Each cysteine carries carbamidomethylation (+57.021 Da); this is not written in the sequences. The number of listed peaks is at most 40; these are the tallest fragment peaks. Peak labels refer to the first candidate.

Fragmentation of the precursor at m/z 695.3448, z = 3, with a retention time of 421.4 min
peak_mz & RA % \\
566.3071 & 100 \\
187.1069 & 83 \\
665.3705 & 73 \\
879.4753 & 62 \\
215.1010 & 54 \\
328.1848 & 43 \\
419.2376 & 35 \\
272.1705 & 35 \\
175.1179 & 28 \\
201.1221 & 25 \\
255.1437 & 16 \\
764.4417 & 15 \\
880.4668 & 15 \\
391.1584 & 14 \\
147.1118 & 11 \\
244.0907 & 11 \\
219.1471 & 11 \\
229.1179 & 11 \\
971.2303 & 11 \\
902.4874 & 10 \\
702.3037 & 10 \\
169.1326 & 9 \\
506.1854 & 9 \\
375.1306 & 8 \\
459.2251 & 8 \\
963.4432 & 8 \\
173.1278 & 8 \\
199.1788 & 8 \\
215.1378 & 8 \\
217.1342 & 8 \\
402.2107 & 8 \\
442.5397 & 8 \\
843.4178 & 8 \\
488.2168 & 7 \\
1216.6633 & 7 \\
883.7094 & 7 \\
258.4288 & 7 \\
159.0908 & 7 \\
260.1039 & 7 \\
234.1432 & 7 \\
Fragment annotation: 175.12 y1 +R, 272.17 y2 +P, 419.24 y3 +F, 566.31 y4 +F, 665.37 y5 +V, 764.44 y6 +V, 879.48 y7 +D, 215.10 b2 +DV, 328.18 b3 +L, 459.23 b4 +M, 702.30 b6 +QD, 255.14 y2-NH3, 402.21 y3-NH3, 187.11 a2, 201.12 internal DI-CO, 229.12 internal DI, 244.09 internal QD, 260.10 internal MQ, 375.13 internal MQD, 391.16 internal QDF, 488.22 internal LMQD, 506.19 internal DFQD
Proposed sequence: DVLMQDFQDIDVVFFPR
Confidence: 99%
Next best: none
Mods: none; Chemical formula: C96H142N22O28S; Theoretical neutral mass: 2083.0085 Da; Matched intensity: 81%; Bond coverage: 11 of 16; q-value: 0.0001; Protein: PIPK domain-containing protein (TRIADDRAFT_19797, B3RI05); Location: 27-43

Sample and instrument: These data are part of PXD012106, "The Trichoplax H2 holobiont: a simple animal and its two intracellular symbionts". The sample comes from Trichoplax sp. H2. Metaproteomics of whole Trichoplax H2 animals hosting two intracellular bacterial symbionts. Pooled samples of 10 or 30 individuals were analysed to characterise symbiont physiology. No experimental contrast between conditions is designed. Recorded for this sample: material: whole animals. Protein cleavage by trypsin. Setup: Q Exactive, HCD.